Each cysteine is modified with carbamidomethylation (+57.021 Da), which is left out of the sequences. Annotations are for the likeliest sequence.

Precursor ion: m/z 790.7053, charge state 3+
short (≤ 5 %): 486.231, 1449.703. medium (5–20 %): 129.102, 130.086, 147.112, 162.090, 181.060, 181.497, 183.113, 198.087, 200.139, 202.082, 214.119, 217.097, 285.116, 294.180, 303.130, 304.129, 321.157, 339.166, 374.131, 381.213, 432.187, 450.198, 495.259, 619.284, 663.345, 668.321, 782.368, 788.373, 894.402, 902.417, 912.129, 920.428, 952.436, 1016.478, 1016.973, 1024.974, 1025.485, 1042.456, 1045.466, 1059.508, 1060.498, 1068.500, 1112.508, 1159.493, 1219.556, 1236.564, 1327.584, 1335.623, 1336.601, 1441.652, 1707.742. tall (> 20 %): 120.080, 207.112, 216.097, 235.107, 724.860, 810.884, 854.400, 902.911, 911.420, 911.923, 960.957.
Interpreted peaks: y1+ 147.112; y2+ 294.180; y3+ 381.213; y4+ 495.259; y6+ 663.345; y8+ 920.428; y10+ 1236.564; y11+ 1335.623; y11++ 668.321; y12++ 724.860; y13++ 782.368; y14++ 810.884; y15++ 854.400; y16++ 911.420; y17++ 960.957; y18++ 1024.974; y19++ 1068.500; b2+ 235.107; b4+ 450.198; b15+ 1707.742; b16++ 902.911; b20++ 1112.508; y1-H2O+ 129.102; y1-NH3+ 130.086; y8-H2O+ 902.417; y9-NH3+ 1059.508; y17-NH3++ 952.436; y18-NH3++ 1016.478; b2-H2O+ 217.097; b3-H2O+ 304.129; b4-H2O+ 432.187; b16-NH3++ 894.402; a2+ 207.112; int. SQ-H2O 198.087; int. NS 202.082; int. VN 214.119; int. SQ 216.097; int. SSQ-H2O 285.116; int. SSQ 303.130; int. NSGD 374.131; immonium F 120.080; y16++ M+1 911.923; y18-NH3++ M+1 1016.973; y18++ M+1 1025.485
Interpretation: FSSQVNSGDIVCRPCPANSFK [almost certain]
Mass error: +2.0 ppm
Share of listed intensity explained: 86%
Bonds covered: 17 of 20
From protein: Cysteine repeat modular protein A (TGRH88_069420, A0A7J6K144)
Position in protein: 1933-1953
Residues whose order the peaks leave open: F1-S2, C12-R13, P14-C15

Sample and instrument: The sample derives from Toxoplasma gondii ME49. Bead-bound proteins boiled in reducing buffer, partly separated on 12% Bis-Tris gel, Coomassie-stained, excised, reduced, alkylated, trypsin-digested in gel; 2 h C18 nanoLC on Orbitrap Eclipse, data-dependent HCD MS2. Sample details: strain: ME49; extract: in-gel tryptic digest. enzyme=trypsin. The experiment used Orbitrap Eclipse as its mass spectrometer.